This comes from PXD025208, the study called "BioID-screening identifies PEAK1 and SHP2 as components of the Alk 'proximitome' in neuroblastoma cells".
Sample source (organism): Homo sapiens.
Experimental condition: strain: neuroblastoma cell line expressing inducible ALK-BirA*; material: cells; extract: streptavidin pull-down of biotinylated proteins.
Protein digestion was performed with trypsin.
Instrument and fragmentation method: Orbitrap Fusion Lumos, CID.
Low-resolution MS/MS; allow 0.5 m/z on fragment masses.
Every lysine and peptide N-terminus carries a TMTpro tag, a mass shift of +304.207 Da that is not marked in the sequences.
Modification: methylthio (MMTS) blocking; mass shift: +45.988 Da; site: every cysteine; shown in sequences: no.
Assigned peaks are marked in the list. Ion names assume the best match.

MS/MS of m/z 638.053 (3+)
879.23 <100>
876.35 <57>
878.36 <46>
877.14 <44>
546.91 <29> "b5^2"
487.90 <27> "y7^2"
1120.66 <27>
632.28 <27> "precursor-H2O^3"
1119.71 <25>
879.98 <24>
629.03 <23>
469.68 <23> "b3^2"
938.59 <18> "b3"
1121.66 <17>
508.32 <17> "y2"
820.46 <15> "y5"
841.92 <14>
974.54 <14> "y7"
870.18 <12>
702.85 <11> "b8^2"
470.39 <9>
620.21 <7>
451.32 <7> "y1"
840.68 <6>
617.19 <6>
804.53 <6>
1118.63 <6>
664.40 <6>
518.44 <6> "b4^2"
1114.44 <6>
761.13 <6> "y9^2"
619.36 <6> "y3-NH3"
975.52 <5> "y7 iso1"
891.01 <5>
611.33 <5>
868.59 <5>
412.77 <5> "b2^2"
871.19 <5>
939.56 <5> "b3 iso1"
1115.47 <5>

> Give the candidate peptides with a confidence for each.
SKNPGPSQGK - 99%

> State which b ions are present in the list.
b2, b3, b4, b5 and b8.

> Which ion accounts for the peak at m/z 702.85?
m/z: 702.85 | Ion: b8^2 | Description: the first 8 residues (SKNPGPSQ), charge 2+